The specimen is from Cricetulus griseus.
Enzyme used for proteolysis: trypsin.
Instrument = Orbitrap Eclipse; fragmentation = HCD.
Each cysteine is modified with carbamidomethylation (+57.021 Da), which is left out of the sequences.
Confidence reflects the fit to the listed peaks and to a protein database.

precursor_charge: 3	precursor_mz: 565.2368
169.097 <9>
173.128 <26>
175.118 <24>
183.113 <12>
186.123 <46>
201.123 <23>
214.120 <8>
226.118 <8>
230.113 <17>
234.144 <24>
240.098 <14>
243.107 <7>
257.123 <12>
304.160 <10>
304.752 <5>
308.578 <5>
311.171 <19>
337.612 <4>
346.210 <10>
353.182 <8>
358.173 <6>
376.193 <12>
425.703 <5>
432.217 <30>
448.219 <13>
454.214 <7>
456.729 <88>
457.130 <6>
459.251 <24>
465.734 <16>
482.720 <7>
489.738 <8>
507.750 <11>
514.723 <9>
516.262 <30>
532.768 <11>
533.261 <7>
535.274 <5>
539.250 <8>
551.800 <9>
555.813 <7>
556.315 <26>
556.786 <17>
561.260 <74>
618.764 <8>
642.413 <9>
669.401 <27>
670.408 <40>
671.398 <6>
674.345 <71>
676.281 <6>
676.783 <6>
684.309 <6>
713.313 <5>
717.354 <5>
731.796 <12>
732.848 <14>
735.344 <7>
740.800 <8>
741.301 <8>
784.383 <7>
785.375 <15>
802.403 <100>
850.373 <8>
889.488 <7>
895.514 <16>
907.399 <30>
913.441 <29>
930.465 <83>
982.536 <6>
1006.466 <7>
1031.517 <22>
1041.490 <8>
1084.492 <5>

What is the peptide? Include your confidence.
NVEDDDVGDEEDKSK (99%)

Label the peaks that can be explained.
a(2) (186.123); b(2) (214.120); y(2) (234.144); y(4)-H2O (459.251); y(10)++ (561.260); y(11)++ (618.764); y(12)++ (676.281); y(12)++ 13C (676.783); y(6)-H2O (717.354); y(13)-H2O++ (731.796); y(6) (735.344); y(13)++ (740.800); y(13)++ 13C (741.301); y(7) (850.373); y(8) (907.399); y(9) (1006.466)
Likely interfering peptide: VTQQLEQER [z=2] - y(1) (175.118); b(2) (201.123); y(2) (304.160); y(3) (432.217); y(5) (674.345); y(6) (802.403); y(7) (930.465)